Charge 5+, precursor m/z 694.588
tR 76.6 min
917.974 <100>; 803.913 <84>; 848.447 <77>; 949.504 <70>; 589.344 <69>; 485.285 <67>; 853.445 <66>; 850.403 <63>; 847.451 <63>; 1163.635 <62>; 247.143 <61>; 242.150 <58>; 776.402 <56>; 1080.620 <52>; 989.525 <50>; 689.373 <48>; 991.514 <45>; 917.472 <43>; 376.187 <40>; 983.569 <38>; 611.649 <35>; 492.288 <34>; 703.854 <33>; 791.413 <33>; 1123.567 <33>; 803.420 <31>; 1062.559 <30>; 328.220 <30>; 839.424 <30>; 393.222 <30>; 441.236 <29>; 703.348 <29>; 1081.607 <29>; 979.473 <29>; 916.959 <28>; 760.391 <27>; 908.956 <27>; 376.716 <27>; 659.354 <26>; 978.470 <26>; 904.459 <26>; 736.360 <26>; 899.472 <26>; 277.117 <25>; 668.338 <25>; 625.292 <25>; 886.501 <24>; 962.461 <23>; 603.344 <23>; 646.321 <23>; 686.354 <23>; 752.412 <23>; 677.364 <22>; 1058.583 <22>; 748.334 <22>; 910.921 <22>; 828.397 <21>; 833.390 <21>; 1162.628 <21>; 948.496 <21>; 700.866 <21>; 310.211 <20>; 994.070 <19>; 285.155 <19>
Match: LQAAATLTEVANGIESLGVKPDLPPPPSKAPMKK
P(correct): 90%
Alternative assignments: none
Modifications: none
Molecular formula: C155H262N40O47S
Calculated mass: 3467.9062 Da
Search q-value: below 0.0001
Measured neutral mass: 3467.904 Da
Peaks accounted for:
886.501 → y8
983.569 → y9
492.288 → y9(2+)
1080.620 → y10
589.344 → y11(2+)
994.070 → y19(2+)
1058.583 → y20(2+)
242.150 → b2
899.472 → b9
989.525 → b30(3+)

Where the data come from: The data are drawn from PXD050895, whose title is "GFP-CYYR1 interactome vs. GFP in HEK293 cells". In terms of species, the sample is from Homo sapiens. Experimental condition: strain: HEK293; material: cell lysate; extract: GFP-Trap affinity pull-down. The proteins had been digested by trypsin. How were the spectra acquired? On Q Exactive HF-X, using HCD.